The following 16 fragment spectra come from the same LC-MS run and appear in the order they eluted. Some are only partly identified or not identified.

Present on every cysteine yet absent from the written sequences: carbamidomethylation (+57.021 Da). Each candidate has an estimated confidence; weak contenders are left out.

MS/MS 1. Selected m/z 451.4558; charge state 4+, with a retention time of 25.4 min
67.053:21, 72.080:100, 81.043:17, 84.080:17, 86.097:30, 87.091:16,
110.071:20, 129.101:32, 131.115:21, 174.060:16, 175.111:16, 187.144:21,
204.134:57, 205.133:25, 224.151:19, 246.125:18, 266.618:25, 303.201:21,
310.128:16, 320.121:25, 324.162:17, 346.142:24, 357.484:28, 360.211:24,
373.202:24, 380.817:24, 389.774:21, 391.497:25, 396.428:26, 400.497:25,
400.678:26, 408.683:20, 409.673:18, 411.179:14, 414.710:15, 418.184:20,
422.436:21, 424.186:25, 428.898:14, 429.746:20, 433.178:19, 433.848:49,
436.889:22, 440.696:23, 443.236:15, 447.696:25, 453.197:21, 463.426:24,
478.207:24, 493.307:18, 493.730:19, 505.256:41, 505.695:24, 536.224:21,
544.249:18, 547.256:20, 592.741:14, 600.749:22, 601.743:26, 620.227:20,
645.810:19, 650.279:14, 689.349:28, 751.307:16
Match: unassigned

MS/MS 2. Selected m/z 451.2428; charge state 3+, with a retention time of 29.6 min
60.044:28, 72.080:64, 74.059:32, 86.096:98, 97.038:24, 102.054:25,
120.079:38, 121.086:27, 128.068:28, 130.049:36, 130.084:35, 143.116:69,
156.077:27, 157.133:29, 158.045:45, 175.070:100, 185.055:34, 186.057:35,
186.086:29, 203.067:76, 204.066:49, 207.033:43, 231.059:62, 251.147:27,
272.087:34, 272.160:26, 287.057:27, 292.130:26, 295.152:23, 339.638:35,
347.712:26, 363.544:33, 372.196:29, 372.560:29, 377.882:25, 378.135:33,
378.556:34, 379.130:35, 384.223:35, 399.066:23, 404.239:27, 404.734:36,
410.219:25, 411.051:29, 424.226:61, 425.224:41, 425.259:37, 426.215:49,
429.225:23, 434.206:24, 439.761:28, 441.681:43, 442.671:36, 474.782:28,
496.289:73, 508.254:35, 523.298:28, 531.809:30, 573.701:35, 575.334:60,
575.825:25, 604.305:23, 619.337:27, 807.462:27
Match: DSSAIANPK[+43.0058]IHR
Confidence: less likely
Peak assignments:
imm. S: 60.044
imm. L/I: 86.096
a2: 175.070
b2-H2O: 185.055
b2: 203.067
b3-H2O: 272.087
int. SAI: 272.160
y2-NH3: 295.152
y6(2+): 404.239
y3: 425.259
y8(2+): 496.289
y9-NH3(2+): 523.298
y9(2+): 531.809
y10(2+): 575.334
y6: 807.462

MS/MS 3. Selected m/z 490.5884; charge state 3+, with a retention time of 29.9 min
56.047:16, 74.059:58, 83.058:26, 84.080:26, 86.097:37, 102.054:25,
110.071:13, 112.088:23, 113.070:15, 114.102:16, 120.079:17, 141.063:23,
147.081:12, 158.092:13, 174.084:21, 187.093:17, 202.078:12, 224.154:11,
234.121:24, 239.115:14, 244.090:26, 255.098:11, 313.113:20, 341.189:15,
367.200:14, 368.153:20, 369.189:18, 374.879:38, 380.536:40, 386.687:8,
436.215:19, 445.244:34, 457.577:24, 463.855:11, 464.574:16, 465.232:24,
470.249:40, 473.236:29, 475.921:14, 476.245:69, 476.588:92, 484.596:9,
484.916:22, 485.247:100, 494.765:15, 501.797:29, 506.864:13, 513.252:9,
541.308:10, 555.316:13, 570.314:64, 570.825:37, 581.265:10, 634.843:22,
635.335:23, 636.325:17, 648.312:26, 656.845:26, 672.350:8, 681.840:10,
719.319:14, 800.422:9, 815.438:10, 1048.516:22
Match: [+43.0058]-GTEHIRPSLSSSR
Confidence: more likely than not
Peak assignments:
imm. T: 74.059
imm. L/I: 86.097
imm. E: 102.054
imm. H: 110.071
imm. R-NH3: 112.088
y1-NH3: 158.092
b3-H2O: 313.113
y7(2+): 367.200
int. TEH: 368.153
b6(2+): 369.189
y4: 436.215
y8(2+): 445.244
precursor-NH3(3+): 484.916
y9(2+): 501.797
y10(2+): 570.314
b5: 581.265
y11(2+): 634.843
y6: 636.325
b12(2+): 648.312

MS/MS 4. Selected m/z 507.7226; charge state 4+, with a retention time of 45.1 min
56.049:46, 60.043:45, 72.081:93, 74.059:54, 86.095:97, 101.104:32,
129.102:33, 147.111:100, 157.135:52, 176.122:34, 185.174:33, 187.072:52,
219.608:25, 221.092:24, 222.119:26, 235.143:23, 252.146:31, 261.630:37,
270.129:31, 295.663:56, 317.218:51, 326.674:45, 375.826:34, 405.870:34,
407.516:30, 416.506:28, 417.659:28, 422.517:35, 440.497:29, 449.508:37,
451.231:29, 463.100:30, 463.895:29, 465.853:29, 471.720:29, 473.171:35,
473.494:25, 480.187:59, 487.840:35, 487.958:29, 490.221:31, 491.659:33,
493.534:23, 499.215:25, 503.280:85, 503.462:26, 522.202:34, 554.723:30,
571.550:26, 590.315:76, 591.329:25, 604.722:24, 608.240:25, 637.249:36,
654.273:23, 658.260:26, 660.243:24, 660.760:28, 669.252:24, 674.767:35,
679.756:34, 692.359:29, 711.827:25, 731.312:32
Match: GSHSPTLDFQNDTSGEVAK and a potassium ion in place of a proton (+37.956 Da), position not fixed by the fragments
Confidence: about even
Peak assignments:
imm. S: 60.043
imm. V: 72.081
y1(2+): 74.059
imm. L/I: 86.095
y1-H2O: 129.102
y1: 147.111
y5(2+): 252.146
y6(2+): 295.663
y3: 317.218
y5: 503.280
precursor-NH3(4+): 503.462
b10(2+): 554.723
y6: 590.315
b12-H2O(2+): 660.243
b12-NH3(2+): 660.760
b12(2+): 669.252
y12(2+): 674.767
y13(2+): 731.312

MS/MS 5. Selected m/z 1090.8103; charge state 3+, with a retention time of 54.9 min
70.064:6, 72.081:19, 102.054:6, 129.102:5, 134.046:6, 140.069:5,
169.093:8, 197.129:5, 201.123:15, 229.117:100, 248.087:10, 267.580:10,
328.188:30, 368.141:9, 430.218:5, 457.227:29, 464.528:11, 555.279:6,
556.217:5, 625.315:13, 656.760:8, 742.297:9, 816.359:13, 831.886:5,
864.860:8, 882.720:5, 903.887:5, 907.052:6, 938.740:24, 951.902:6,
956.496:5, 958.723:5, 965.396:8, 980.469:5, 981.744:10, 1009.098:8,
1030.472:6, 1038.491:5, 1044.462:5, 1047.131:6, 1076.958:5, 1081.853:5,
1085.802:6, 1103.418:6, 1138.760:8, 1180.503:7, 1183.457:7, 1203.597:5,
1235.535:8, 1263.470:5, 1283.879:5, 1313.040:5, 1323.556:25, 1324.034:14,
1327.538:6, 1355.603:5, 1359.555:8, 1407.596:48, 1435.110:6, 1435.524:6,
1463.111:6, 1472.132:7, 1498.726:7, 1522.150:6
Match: VEVEPAPDDIDTSKYEGNQPTGADASSAGVGGD + a sodium ion in place of a proton (+21.982 Da) (site open)
Confidence: about even
Peak assignments:
imm. P: 70.064
imm. V: 72.081
imm. E: 102.054
y1: 134.046
a2: 201.123
b2: 229.117
y3: 248.087
b3: 328.188
b4: 457.227
b6: 625.315
y20(2+): 951.902
y30(3+): 981.744
b19(2+): 1044.462
y27(2+): 1323.556
y29(2+): 1407.596
y30-H2O(2+): 1463.111
y30(2+): 1472.132

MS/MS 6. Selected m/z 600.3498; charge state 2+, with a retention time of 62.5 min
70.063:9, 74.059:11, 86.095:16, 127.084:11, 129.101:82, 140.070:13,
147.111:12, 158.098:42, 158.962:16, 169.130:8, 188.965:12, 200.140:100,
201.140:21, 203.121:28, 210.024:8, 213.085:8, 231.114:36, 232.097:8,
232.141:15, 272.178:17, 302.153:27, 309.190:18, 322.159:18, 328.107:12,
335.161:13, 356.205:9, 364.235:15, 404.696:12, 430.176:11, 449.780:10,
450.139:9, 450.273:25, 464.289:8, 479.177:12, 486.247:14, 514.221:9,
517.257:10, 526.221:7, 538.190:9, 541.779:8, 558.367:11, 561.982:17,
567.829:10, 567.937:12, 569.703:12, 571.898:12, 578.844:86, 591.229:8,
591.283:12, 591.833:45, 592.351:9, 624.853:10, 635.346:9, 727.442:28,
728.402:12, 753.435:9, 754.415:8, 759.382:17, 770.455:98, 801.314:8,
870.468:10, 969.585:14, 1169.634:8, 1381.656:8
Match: MVAKPDVK[+43.0058]LR
Confidence: about even
Peak assignments:
imm. P: 70.063
imm. L/I: 86.095
a2: 203.121
b2: 231.114
b3: 302.153
y7(2+): 449.780
y4: 558.367
precursor-NH3(2+): 591.833
y6-NH3: 753.435
y6: 770.455
y8: 969.585

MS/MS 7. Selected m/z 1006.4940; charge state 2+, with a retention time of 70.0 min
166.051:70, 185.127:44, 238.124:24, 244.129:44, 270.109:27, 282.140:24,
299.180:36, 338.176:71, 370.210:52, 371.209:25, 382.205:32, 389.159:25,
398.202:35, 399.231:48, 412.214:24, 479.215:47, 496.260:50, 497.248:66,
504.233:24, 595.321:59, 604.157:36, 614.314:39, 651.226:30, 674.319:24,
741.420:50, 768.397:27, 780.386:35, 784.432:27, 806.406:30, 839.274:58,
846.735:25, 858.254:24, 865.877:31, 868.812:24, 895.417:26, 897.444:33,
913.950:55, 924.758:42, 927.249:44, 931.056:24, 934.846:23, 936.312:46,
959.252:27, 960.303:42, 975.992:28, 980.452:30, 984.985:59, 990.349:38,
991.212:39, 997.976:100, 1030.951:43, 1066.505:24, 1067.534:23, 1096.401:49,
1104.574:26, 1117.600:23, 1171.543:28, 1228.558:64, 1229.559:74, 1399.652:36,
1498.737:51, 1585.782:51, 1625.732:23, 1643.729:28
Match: NALAGSVK[+43.0058]GFEDNGITGYR
Confidence: highly likely
Peak assignments:
int. GSV: 244.129
b3-NH3: 282.140
y2: 338.176
b4: 370.210
y4-NH3: 479.215
y4: 496.260
y9-NH3(2+): 504.233
b7-H2O: 595.321
y7: 780.386
b8: 784.432
y8: 895.417
y17(2+): 913.950
precursor-NH3(2+): 997.976
y10: 1171.543
y11: 1228.558
y11 isotope: 1229.559
y12: 1399.652
y13: 1498.737
y14: 1585.782
y15-NH3: 1625.732

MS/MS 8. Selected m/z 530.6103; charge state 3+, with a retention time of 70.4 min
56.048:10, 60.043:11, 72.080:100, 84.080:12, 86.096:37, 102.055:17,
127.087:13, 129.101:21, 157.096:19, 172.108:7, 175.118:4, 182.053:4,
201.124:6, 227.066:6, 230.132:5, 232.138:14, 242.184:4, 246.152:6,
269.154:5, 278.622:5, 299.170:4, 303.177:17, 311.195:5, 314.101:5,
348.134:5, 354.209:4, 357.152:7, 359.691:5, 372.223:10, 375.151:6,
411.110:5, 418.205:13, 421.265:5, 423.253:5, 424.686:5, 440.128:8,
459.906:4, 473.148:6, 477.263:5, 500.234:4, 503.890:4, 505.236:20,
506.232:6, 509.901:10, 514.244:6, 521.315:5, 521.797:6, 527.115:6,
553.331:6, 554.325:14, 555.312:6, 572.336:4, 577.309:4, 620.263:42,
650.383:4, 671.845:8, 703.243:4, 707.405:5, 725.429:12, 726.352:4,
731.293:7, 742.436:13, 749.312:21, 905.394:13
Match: SLK[+43.0058]SILGVEDSDAGR
Confidence: more likely than not
Other candidates: [+43.0058]-SLKSILGVEDSDAGR (less likely)
Localization is not certain.
Peak assignments under the best match:
imm. V: 72.080
imm. L/I: 86.096
imm. E: 102.055
int. GV-CO: 129.101
int. GV: 157.096
y1: 175.118
b2: 201.124
b4(2+): 230.132
y2: 232.138
y3: 303.177
b3-H2O: 354.209
b3: 372.223
y7(2+): 375.151
y4: 418.205
b8(2+): 421.265
y8(2+): 424.686
b9-NH3(2+): 477.263
y5: 505.236
b5-H2O: 554.325
b5-NH3: 555.312
b5: 572.336
y6: 620.263
b7-NH3: 725.429
y7-H2O: 731.293
b7: 742.436
y7: 749.312
y9: 905.394

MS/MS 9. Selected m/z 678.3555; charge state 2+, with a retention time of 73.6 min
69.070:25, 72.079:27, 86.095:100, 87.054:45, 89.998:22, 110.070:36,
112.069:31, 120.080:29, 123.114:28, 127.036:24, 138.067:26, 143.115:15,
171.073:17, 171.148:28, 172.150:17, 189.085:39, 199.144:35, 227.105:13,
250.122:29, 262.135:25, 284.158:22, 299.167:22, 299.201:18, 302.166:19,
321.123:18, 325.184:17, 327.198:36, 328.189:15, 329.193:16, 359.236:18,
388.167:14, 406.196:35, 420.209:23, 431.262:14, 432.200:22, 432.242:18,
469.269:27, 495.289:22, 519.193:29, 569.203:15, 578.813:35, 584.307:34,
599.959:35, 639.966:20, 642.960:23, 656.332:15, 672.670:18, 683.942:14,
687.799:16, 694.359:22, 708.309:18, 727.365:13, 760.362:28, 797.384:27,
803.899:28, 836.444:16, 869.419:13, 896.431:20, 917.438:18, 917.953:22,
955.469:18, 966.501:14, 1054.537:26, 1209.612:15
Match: STIVSAITEVADK, carrying a sodium ion in place of a proton (+21.982 Da) at an undetermined site
Confidence: highly likely
Peak assignments:
imm. V: 72.079
imm. L/I: 86.095
b2-H2O: 171.073
b2: 189.085
y2: 262.135
b3-H2O: 284.158
b3: 302.166
y4: 432.242
y11(2+): 584.307
y7: 797.384
y9: 955.469
y10: 1054.537
b12: 1209.612

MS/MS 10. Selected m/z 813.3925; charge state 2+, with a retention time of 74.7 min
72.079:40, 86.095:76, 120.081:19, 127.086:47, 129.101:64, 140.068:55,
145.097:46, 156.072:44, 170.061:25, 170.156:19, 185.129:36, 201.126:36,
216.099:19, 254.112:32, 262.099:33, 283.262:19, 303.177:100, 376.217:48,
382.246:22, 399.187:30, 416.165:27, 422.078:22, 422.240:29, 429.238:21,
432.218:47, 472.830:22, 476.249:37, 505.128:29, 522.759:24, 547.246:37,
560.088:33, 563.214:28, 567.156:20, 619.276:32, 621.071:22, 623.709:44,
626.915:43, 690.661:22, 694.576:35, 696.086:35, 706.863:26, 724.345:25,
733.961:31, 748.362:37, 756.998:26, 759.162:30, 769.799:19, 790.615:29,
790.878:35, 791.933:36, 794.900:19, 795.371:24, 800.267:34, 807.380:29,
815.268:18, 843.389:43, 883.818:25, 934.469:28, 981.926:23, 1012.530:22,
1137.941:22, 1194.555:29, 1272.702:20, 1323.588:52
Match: unassigned

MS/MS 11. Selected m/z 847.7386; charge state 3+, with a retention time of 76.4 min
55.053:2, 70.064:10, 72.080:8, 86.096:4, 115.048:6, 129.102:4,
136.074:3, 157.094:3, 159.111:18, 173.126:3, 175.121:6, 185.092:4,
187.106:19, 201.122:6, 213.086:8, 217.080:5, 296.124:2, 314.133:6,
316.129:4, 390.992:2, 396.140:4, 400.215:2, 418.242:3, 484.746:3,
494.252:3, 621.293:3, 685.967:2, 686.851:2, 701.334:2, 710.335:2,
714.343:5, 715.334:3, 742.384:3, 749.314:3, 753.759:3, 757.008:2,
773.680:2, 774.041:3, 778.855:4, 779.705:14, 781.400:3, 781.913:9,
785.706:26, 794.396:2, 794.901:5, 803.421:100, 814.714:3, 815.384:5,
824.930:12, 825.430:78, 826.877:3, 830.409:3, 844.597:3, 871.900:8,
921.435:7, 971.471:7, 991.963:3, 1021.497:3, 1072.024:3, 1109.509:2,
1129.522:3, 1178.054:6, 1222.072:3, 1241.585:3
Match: VSPDTTVVWEWTGN[+0.9840]GGTHNVVER
Confidence: more likely than not
Other candidates: VSPDTTVVWEWTGNGGTHN[+0.9840]VVER (less likely)
Localization is not certain.
Peak assignments under the best match:
imm. P: 70.064
imm. V: 72.080
a2: 159.111
y1: 175.121
b2: 187.106
int. PDT-H2O: 296.124
int. PDT: 314.133
y9(2+): 484.746
y12(2+): 621.293
y13(2+): 714.343
y14(2+): 778.855
b8-H2O: 781.400
y21(3+): 785.706
y22(3+): 814.714
y15(2+): 871.900
y16(2+): 921.435
y18(2+): 1021.497
y19(2+): 1072.024
y20(2+): 1129.522
y21(2+): 1178.054
y12: 1241.585

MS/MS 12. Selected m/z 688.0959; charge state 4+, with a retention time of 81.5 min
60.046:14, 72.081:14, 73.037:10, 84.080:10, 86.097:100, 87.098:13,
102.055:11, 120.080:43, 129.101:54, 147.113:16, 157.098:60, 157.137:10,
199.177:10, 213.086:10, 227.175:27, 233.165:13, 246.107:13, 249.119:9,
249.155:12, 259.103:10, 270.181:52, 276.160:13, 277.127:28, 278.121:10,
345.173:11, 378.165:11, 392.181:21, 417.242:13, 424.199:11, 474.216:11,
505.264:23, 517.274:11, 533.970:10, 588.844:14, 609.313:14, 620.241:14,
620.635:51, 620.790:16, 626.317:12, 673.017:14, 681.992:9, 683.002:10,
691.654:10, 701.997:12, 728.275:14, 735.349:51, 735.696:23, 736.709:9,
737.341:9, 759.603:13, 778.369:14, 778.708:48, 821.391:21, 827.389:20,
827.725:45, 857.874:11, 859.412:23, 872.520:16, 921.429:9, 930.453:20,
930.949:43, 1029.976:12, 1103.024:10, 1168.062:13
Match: [+43.0058]-LLFETGSVPEHVIEQHREEAEEK
Confidence: less likely
Peak assignments:
imm. S: 60.046
imm. V: 72.081
imm. K-NH3: 84.080
imm. L/I: 86.097
imm. E: 102.055
imm. F: 120.080
a1: 129.101
y1: 147.113
b1: 157.098
int. TGS: 246.107
b2: 270.181
y2: 276.160
int. TGSV: 345.173
int. FET: 378.165
b3: 417.242
y15(3+): 620.635
y19(3+): 735.349
y20(3+): 778.369
y21(3+): 827.389
y21(3+) isotope: 827.725
y15-H2O(2+): 921.429
b16(2+): 930.453
b16(2+) isotope: 930.949

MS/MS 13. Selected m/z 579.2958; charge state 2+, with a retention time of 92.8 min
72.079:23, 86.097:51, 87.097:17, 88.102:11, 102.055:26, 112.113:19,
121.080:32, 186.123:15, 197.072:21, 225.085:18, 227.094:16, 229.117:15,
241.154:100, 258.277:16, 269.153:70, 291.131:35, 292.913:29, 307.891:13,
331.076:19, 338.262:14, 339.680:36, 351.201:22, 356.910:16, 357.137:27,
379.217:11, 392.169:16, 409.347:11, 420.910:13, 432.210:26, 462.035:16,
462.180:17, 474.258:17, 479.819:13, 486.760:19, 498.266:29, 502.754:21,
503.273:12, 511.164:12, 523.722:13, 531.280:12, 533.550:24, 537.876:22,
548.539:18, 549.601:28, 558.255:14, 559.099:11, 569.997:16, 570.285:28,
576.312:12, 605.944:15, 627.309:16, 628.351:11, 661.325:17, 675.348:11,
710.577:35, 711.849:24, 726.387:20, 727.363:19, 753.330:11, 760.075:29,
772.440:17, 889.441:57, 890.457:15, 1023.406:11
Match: [+26.0157]-LEYVEFFGK
Confidence: highly likely
Peak assignments:
imm. V: 72.079
imm. L/I: 86.097
imm. E: 102.055
a1: 112.113
y2-H2O: 186.123
a2: 241.154
b2: 269.153
y3: 351.201
b3: 432.210
y4: 498.266
b4: 531.280
precursor-H2O(2+): 570.285
y5: 627.309
y6: 726.387
y7: 889.441

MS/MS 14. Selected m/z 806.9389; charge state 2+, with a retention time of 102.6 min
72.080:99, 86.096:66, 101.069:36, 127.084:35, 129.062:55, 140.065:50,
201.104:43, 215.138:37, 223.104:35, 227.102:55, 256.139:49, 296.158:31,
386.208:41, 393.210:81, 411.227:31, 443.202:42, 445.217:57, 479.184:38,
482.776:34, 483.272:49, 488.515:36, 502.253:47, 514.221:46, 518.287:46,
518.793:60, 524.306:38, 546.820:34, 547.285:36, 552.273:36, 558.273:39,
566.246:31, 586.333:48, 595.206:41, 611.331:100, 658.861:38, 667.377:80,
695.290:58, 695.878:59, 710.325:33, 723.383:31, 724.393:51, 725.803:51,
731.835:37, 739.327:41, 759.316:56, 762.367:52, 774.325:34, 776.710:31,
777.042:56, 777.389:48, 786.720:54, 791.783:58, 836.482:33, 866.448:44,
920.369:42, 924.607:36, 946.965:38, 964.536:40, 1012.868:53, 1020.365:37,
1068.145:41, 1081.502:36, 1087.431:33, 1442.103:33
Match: LPEIAQALQAGQLGGF
Confidence: more likely than not
Peak assignments:
imm. L/I: 86.096
y2: 223.104
y4: 393.210
b5: 524.306
y8: 777.389
b8: 836.482
b9: 964.536

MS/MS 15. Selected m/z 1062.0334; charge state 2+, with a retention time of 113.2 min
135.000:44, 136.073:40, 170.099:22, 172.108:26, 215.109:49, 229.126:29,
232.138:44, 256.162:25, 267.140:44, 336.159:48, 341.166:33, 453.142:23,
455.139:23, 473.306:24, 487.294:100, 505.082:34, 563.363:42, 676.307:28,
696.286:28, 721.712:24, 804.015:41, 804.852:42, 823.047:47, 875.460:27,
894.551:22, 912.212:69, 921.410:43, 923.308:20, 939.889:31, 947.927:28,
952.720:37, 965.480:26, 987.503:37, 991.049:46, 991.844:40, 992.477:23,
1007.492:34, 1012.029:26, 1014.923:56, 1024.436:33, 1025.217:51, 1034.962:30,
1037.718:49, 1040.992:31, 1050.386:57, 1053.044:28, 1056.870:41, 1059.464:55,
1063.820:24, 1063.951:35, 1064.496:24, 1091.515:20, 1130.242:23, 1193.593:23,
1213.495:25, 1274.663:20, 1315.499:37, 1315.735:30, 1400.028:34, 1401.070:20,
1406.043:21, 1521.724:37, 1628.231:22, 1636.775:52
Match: unknown

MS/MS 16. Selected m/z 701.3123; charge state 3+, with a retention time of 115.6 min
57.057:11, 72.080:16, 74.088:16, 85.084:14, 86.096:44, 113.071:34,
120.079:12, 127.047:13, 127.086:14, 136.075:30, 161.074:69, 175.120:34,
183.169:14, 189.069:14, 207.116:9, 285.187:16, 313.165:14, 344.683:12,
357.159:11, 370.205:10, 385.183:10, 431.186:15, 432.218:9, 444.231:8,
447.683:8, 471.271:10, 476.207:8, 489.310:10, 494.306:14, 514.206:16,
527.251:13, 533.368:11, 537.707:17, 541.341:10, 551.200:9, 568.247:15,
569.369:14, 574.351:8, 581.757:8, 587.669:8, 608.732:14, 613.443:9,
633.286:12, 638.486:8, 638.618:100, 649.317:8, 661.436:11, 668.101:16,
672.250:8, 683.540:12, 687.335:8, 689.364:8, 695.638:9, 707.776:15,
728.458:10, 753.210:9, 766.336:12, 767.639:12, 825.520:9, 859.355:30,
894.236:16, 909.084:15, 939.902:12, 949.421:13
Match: not identified

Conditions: Derived from Haloferax mediterranei ATCC 33500. Sample details: strain: R-4 (ATCC 33500); material: membrane fraction (detergent micelles); genotype: wild type; treatment: anaerobic with 50 mM nitrate (denitrifying); time: 6 days anaerobic incubation; medium: 20% salt water with 0.5% yeast extract; extract: Triton X-100 solubilised membrane proteins; method: reversed-phase peptide LC, positive ESI QTOF, Auto MS/MS. The proteins were cleaved with trypsin. Note that fragmentation was by CID.